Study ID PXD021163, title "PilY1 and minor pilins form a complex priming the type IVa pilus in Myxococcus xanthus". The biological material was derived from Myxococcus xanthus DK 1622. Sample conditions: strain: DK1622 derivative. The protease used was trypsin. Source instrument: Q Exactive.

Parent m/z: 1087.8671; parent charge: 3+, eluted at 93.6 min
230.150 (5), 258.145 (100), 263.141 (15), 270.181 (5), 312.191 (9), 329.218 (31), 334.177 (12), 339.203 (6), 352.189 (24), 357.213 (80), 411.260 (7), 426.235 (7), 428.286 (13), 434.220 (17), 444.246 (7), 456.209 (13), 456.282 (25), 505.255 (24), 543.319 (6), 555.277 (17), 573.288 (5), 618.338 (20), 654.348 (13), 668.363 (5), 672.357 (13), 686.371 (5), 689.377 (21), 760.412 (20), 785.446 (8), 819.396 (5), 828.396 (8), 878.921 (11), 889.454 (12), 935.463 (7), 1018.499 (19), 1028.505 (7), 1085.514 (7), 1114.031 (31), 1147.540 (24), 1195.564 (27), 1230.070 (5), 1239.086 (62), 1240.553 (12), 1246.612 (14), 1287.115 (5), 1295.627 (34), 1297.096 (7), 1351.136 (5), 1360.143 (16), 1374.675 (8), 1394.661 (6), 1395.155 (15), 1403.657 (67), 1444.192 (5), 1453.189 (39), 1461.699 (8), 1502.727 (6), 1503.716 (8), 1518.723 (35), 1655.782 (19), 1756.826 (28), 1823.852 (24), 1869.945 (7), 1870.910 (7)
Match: SGLVVSEISYGNWITHGSQVEEEAALAC[+57.0215]VR
ID confidence: 99%
Also possible: none
Formula: C141H221N39O48S
Intensity explained: 84%
From protein: Oxidoreductase, aldo/keto reductase family (MXAN_6482, Q1CYB9)
Position in protein: 9-38
Protein's organism: Myxococcus xanthus
Order taken from the database: S1-L3, C28-R30
Peak annotations:
230.15 a3
258.15 b3
270.18 internal GLV
329.22 a4
339.20 b4-H2O
357.21 b4
428.29 a5
434.22 y3
456.28 b5
505.26 y4
543.32 b6
618.34 y5
654.35 b7-H2O
672.36 b7
689.38 y6
760.41 y7
785.45 b8
819.40 y15-H2O++
828.40 y15++
878.92 y16++
889.45 y8
935.46 y17++
1018.50 y9
1028.51 y18++
1085.51 y19++
1114.03 y20++
1147.54 y10
1195.56 y21++
1230.07 y22-H2O++
1239.09 y22++
1246.61 y11
1287.12 b24++
1295.63 y23++
1351.14 y24-H2O++
1360.14 y24++
1374.68 y12
1394.66 y25-H2O++
1395.16 y25-NH3++
1403.66 y25++
1444.19 y26-H2O++
1453.19 y26++
1461.70 y13
1502.73 y27++
1518.72 y14
1655.78 y15
1756.83 y16
1870.91 b18-NH3